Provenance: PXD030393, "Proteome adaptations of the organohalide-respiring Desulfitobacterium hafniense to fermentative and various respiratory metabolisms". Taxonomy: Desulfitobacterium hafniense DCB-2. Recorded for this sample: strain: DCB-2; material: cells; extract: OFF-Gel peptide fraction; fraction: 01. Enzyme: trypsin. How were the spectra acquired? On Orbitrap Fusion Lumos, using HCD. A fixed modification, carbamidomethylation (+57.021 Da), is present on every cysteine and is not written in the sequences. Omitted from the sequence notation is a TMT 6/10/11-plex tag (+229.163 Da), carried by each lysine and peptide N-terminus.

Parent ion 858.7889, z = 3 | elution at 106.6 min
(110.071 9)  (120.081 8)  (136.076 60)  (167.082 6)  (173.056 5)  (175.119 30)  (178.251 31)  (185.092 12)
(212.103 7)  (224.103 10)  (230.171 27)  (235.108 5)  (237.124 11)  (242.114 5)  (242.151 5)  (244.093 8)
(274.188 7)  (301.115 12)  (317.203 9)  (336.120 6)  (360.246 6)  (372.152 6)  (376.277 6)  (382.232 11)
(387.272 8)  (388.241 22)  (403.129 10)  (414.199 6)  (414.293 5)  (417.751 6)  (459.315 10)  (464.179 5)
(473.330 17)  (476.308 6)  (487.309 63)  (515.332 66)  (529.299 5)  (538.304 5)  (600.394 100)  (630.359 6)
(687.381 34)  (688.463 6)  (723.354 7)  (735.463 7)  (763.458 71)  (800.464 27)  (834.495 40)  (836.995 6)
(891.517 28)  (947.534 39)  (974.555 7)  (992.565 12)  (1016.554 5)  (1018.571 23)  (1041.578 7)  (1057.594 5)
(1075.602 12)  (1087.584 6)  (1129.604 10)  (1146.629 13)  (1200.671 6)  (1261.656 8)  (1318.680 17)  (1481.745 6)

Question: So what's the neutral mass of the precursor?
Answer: It is 2573.345 Da, since (m/z − 1.00728) × 3 gives that value.

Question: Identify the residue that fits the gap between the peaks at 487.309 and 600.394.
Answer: Delta = 113.085; match: leucine or isoleucine (L/I) (residue mass 113.084).

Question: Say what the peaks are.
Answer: 175.119 is y1, 274.188 is y2, 387.272 is y3, 515.332 is y5, 630.359 is y6, 687.381 is y7, 800.464 is y8, 947.534 is y9, 1018.571 is y10, 1146.629 is y11, 1261.656 is y12, 1318.680 is y13, 1481.745 is y14, 317.203 is b1, 388.241 is b2, 487.309 is b3, 600.394 is b4, 763.458 is b5, 834.495 is b6, 891.517 is b7, 992.565 is b8, 1129.604 is y11-NH3, 974.555 is b8-H2O, 1075.602 is b9-H2O, 360.246 is a2, 459.315 is a3, 735.463 is a5, 173.056 is internal GD, 235.108 is internal YA, 242.151 is internal GAL, 244.093 is internal DQ, 301.115 is internal GDQ, 336.120 is internal YGD, 372.152 is internal GDQA, 464.179 is internal YGDQ, 120.081 is Imm-F, 136.076 is Imm-Y, 230.171 is whole tag

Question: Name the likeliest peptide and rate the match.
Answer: SAVLYAGTTYGDQAFLGDGALVR (prob. 99%)

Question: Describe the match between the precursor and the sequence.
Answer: The m/z should be 858.7849 in theory, so the error is +4.7 ppm.

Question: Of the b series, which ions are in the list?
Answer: b1, b2, b3, b4, b5, b6, b7 and b8.

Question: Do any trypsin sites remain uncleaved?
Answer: None were missed.